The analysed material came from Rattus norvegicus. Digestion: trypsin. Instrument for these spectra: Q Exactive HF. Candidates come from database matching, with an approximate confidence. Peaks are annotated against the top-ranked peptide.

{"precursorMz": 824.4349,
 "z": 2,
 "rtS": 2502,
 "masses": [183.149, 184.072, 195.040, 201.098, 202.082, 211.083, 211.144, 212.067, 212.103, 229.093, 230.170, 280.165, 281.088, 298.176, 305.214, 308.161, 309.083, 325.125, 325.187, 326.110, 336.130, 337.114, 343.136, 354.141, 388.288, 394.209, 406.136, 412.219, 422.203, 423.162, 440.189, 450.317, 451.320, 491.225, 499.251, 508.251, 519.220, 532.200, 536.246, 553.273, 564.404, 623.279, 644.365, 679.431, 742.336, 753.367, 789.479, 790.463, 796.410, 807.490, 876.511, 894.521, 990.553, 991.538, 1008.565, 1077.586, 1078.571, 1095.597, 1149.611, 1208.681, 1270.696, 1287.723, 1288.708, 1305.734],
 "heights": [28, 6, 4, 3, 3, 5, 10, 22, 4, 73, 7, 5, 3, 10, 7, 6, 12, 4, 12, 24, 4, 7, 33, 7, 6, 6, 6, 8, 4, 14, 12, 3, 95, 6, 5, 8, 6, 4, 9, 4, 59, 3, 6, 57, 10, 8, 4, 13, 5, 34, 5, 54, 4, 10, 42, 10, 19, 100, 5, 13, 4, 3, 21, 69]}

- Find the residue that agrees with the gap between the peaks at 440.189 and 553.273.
  Observed difference: 113.084. Matching residue: leucine or isoleucine (L/I). Residue mass: 113.084.

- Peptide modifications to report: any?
  Yes: a TMTpro tag on K12.

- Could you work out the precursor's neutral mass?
  Take the m/z, subtract 1.00728, multiply what remains by 2, and you get 1646.855 Da.

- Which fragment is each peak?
  y1 +K(+304.21) = 451.320; y2 +I = 564.404; y3 +D = 679.431; y4 +Q = 807.490; y5 +S = 894.521; y6 +N = 1008.565; y7 +S = 1095.597; y8 +I = 1208.681; y9 +P = 1305.734; b2 +NN = 229.093; b3 +N = 343.136; b4 +P = 440.189; b5 +I = 553.273; y4-H2O = 789.479; y4-NH3 = 790.463; y5-H2O = 876.511; y6-H2O = 990.553; y6-NH3 = 991.538; y7-H2O = 1077.586; y7-NH3 = 1078.571; y9-H2O = 1287.723; y9-NH3 = 1288.708; y9-H2O²⁺ = 644.365; b2-H2O = 211.083; b2-NH3 = 212.067; b3-H2O = 325.125; b3-NH3 = 326.110; b4-NH3 = 423.162; b5-NH3 = 536.246; b6-NH3 = 623.279; a2 = 201.098; internal-PI-CO = 183.149; internal-SN-H2O = 184.072; internal-SN = 202.082; internal-PI = 211.144; internal-NP = 212.103; internal-PIS-H2O = 280.165; internal-PIS = 298.176; internal-NPI = 325.187; internal-NPIS = 412.219; internal-PISNS = 499.251; tag ion = 305.214

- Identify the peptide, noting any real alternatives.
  {"NNNPISNSQDIK(+304.21)": "confident, 99%"}